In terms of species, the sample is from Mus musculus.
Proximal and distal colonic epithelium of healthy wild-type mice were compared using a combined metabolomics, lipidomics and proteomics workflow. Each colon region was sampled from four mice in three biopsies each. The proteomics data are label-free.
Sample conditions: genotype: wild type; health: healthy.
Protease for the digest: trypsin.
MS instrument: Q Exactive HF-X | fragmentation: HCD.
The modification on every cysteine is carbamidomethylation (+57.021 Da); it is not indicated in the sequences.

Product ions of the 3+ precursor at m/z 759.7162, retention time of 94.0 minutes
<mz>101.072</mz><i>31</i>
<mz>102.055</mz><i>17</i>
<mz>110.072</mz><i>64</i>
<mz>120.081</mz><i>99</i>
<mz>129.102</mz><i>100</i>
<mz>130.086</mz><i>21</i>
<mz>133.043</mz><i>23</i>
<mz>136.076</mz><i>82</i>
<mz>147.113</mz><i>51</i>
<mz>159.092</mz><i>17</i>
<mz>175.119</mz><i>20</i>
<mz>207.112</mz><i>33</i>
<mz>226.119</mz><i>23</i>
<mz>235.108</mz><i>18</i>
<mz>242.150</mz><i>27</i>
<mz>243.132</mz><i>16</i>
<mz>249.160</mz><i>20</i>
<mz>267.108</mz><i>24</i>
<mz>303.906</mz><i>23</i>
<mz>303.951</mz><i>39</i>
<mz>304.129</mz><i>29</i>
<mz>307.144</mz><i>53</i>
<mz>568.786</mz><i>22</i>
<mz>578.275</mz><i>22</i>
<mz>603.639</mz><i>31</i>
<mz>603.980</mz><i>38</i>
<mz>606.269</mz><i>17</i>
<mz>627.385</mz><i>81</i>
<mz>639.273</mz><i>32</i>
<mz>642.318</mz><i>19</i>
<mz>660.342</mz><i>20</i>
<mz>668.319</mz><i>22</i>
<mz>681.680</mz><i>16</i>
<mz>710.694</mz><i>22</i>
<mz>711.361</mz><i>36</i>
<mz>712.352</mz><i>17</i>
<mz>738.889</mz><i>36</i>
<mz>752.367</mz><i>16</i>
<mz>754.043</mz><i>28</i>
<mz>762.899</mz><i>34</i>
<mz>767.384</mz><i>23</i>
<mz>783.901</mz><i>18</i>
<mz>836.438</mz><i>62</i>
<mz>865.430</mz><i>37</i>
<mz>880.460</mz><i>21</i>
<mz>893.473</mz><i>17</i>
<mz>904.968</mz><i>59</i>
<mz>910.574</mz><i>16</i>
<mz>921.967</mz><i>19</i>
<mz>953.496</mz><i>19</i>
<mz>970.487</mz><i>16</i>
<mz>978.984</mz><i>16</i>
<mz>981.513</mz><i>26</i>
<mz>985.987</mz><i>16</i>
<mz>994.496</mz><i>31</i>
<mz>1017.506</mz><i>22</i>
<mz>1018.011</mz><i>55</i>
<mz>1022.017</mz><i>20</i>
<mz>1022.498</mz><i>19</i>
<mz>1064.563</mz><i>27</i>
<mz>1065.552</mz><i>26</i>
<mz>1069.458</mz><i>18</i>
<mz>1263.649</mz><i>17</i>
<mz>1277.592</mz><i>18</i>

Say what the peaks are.
y1 +K: 147.113
y2 +C: 307.144
y8: 994.496
y12²⁺: 762.899
y13²⁺ +F: 836.438
y14²⁺ +H: 904.968
y16²⁺ +SF: 1022.017
y16³⁺: 681.680
y17³⁺ +S: 710.694
b2 +FS: 235.108
b5 +SFH: 606.269
b9²⁺: 568.786
b10²⁺ +F: 642.318
b13²⁺ +PSV: 783.901
b14²⁺ +Y: 865.430
b15²⁺ +L: 921.967
y1-H2O: 129.102
y1-NH3: 130.086
b3-H2O: 304.129
a2: 207.112
a5: 578.275
parent-NH3³⁺: 754.043
LQ internal: 242.150
imm(Q): 101.072
imm(H): 110.072
imm(F): 120.081
imm(C(cam)): 133.043
imm(Y): 136.076

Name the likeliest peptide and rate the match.
FSSFHFLNRFPSVYLQCK [firm, 99%]